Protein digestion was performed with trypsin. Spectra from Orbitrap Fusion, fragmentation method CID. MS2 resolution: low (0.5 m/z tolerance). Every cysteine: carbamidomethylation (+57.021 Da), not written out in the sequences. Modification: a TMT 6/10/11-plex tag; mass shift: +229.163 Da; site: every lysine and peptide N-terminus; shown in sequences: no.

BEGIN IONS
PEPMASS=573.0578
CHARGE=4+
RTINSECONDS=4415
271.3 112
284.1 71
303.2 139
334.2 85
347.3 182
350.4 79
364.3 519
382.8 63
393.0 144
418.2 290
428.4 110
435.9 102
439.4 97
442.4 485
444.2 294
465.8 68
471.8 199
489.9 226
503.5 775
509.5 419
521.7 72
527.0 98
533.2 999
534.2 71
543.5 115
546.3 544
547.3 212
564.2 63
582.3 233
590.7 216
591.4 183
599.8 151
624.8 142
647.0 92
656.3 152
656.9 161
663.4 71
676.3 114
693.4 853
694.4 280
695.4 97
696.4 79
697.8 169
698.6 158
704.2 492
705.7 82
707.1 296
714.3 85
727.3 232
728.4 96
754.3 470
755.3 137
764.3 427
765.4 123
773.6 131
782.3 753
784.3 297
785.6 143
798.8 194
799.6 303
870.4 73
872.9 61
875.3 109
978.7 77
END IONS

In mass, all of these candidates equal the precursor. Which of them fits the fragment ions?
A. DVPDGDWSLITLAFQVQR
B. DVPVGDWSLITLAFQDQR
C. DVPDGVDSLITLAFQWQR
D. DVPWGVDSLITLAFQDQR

DVPWGVDSLITLAFQDQR, listed as D.

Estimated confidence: firm
Interpreted peaks: 693.4 -> y5, 782.3 -> y14++, 546.3 -> y9++ or y4, 364.3 -> b4++, 704.2 -> y12++, 754.3 -> b12-H2O++, 764.3 -> y6, 784.3 -> b5, 707.1 -> b11++, 444.2 -> b2, 418.2 -> y3, 694.4 -> y5 isotope, 727.3 -> b4, 489.9 -> y8++, 798.8 -> b13++, 347.3 -> y5++, 656.3 -> b10++, 599.8 -> b9++, 303.2 -> y2, 765.4 -> y6 isotope, 439.4 -> y7++, 728.4 -> b4 isotope, 382.8 -> y6++